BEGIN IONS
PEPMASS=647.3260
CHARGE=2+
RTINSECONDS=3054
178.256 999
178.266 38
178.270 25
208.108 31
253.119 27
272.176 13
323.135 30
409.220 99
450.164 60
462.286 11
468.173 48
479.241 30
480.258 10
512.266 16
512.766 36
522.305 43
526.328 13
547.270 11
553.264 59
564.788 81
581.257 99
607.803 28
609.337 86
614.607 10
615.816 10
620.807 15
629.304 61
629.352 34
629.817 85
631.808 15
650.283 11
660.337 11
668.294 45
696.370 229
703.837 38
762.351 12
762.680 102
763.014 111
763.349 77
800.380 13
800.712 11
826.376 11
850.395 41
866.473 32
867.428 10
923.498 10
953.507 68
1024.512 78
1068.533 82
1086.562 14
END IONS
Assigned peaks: 253.119: y2+ | 409.220: y3+ | 522.305: y4+ | 609.337: y5+ | 696.370: y6+ | 866.473: y8+ | 953.507: y9+ | 1068.533: y10+ | 564.788: b11++ | 208.108: b2-H2O+ | 323.135: b3-H2O+ | 468.173: b5-NH3+ | 581.257: b6-NH3+ | 668.294: b7-NH3+ | 867.428: b9-H2O+ | 1024.512: b10-NH3+ | 512.266: b10-H2O++
Top candidate: QPDSGISSIRSF, confident
Modifications: none
Formula: C55H88N16O20
Calculated monoisotopic mass: 1292.6361 Da
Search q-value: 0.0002
Protein's organism: Homo sapiens

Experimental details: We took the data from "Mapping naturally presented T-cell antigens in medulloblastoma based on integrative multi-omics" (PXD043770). Sample: Homo sapiens. Sample details: material: brain tumor tissue; clinical group: medulloblastoma; extract: HLA class I immunoprecipitation (W6/32). Keep in mind that nobody digested this sample with a protease before measuring it. Fragmentation was carried out by CID, with Orbitrap Fusion Lumos as the instrument.